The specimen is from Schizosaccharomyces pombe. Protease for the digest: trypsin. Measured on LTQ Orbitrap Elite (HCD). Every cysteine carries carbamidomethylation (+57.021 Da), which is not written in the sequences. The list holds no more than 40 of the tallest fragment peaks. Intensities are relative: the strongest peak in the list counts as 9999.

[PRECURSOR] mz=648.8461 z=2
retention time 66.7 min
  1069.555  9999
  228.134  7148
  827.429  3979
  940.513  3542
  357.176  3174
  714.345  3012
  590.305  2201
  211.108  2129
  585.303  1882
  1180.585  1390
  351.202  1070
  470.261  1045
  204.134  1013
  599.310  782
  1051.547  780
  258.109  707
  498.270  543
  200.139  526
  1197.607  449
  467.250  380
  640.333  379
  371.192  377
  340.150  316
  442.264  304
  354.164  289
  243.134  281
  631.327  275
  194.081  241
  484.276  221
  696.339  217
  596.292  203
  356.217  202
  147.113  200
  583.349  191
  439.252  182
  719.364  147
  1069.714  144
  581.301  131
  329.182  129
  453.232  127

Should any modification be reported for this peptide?
The answer is no.

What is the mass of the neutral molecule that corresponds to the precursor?
Neutral mass = 2 × (m/z − 1.00728) = 1295.678 Da.

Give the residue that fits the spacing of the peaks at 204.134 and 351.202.
The difference is 147.068, which corresponds to phenylalanine (F), residue mass 147.068.

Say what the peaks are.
{"y1+": 147.11, "y2+": 204.13, "y3+": 351.20, "y4+": 498.27, "y5+": 585.30, "y6+": 714.35, "y7+": 827.43, "y8+": 940.51, "y9+": 1069.56, "y10+": 1197.61, "y10++": 599.31, "b2+": 228.13, "b3+": 357.18, "b4+": 470.26, "b5+": 583.35, "y6-H2O+": 696.34, "y9-H2O+": 1051.55, "y10-NH3+": 1180.59, "y10-H2O++": 590.31, "b2-NH3+": 211.11, "b3-NH3+": 340.15, "b4-NH3+": 453.23, "a2+": 200.14, "a3+": 329.18, "a4+": 442.26, "parent-NH3++": 640.33, "int(EL)": 243.13, "int(QE)": 258.11, "int(ELL)": 356.22, "int(QEL)": 371.19, "int(QELL)": 484.28}

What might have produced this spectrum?
VQELLESFFGK (secure, 99%)